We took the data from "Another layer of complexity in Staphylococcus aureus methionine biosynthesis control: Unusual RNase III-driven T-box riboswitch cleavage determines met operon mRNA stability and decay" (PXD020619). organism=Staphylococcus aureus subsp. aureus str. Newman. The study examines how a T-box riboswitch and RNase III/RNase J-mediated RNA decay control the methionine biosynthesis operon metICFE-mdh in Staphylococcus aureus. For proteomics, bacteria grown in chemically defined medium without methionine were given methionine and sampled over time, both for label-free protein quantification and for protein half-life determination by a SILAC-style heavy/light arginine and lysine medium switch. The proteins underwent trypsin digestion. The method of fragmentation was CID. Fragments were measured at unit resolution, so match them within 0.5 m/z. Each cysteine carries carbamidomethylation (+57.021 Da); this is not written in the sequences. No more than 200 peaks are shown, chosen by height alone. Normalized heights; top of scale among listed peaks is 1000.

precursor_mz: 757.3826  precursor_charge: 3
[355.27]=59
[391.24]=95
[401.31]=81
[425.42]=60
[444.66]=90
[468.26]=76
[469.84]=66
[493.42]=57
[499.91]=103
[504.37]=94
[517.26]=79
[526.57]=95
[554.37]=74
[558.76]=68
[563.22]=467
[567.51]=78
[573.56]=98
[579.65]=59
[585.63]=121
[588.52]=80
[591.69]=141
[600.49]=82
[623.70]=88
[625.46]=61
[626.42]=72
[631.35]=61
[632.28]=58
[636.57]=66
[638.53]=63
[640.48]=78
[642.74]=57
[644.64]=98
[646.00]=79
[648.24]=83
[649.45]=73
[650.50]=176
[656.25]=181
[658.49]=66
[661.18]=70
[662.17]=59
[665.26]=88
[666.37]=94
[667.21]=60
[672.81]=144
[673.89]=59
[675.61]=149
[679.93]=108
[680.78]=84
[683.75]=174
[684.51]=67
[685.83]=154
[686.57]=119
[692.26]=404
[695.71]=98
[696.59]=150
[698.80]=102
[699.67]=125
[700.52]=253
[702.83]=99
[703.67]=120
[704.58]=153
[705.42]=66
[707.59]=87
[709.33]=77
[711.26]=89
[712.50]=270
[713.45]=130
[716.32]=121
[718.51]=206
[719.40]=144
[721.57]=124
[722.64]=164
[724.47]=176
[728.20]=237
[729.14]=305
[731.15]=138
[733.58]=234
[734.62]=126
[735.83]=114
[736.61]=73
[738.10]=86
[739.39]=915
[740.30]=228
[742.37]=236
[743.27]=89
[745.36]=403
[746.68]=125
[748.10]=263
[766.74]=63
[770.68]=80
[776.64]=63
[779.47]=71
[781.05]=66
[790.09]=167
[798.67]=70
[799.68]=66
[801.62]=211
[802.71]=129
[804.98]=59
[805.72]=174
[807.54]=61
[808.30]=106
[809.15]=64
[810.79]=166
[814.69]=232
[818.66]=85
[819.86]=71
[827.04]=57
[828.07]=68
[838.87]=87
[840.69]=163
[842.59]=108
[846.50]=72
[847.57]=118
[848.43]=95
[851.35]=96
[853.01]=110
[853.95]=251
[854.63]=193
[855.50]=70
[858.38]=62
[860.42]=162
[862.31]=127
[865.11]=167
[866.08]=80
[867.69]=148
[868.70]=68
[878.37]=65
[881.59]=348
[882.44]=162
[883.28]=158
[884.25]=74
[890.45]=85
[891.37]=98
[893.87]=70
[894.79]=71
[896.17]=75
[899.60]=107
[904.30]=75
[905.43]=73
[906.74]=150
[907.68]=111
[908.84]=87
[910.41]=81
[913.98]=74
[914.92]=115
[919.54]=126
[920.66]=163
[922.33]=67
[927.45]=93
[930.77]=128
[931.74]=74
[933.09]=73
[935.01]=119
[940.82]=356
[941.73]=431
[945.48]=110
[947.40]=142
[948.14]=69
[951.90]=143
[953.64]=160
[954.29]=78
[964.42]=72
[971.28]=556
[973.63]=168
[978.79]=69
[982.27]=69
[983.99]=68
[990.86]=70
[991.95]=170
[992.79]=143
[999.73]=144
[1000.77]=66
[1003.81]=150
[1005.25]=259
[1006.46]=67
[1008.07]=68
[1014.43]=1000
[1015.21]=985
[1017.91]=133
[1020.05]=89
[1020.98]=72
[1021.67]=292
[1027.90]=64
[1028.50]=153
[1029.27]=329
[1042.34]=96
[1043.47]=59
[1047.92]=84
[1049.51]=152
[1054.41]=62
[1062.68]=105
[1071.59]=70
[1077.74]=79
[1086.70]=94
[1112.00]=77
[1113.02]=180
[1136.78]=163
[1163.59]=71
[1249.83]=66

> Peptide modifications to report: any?
Yes. Modification entry: oxidation on M18.

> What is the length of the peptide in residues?
Residues: 20.

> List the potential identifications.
{"KDEVLAGFLYLTDLEGDM(+15.99)PK": "99%"}

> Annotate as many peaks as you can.
391.24 (y3 +M(+15.99)PK), 563.22 (y5 +GD), 692.26 (y6 +E), 656.25 (b6), 860.42 (b8 +GF), 973.63 (b9 +L), 733.58 (b13^2), 790.09 (b14^2 +L), 854.63 (b15^2 +E), 940.82 (b17^2 +GD), 1014.43 (y18^2 or b18^2), 1062.68 (b19^2 or y19-H2O^2)

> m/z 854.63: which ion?
m/z 854.63 represents b15^2, namely the first 15 residues (KDEVLAGFLYLTDLE), charge 2+.